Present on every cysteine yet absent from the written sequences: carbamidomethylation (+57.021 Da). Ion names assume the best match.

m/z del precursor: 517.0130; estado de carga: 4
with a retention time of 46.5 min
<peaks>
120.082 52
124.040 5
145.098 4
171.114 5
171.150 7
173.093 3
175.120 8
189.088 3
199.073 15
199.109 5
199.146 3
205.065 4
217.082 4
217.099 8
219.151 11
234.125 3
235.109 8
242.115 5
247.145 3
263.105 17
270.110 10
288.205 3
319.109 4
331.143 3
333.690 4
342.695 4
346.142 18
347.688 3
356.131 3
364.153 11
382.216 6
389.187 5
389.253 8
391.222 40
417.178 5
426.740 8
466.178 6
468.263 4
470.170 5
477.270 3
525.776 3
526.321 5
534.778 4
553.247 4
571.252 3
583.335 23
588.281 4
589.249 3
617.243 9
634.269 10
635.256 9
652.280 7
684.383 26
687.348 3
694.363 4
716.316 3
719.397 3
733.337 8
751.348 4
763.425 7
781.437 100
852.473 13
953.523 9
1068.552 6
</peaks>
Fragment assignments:
175.12  y1 +R
288.21  y2 +L
389.25  y3 +T
583.34  y5 +GH
684.38  y6 +T
342.70  y6²⁺
781.44  y7 +P
391.22  y7²⁺
852.47  y8 +A
426.74  y8²⁺
953.52  y9 +T
1068.55  y10 +D
534.78  y10²⁺
205.07  b2 +GM[Oxidation]
319.11  b3 +N
466.18  b4 +F
652.28  b6 +SV
751.35  b7 +V
333.69  y6-H2O²⁺
763.43  y7-H2O
382.22  y7-H2O²⁺
468.26  y9-H2O²⁺
525.78  y10-H2O²⁺
588.28  b6-CH4SO
634.27  b6-H2O
635.26  b6-NH3
687.35  b7-CH4SO
733.34  b7-H2O
145.10  int(TA-CO)
171.11  int(PT-CO)
171.15  int(VV-CO)
173.09  int(TA)
189.09  int(DT-CO)
199.07  int(DT-H2O)
199.11  int(PT)
199.15  int(VV)
217.08  int(DT)
217.10  int(FS-H2O)
219.15  int(VF-CO)
235.11  int(FS)
247.15  int(VF)
263.11  int(FD)
346.14  int(FDT-H2O)
364.15  int(FDT)
120.08  immonium F
Peptide call: GM[Oxidation]NFSVVVFDTAPTGHTLR [0.99]
Modifications: oxidation on M2 | Formula: C91H141N25O28S | Calculated mass: 2064.0099 Da | Precursor error: +6.3 ppm | Intensity explained: 86% | Bonds covered: 14 of 18 | From protein: ATPase GET3 (GET3, O43681) | Position in protein: 157-175 | Observed mass: 2064.023 Da | Order taken from the database: G1-M2, S5-V6, V8-F9, G15-H16

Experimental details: Sample source (organism): Homo sapiens. enzyme=trypsin. Fragmentation method: HCD.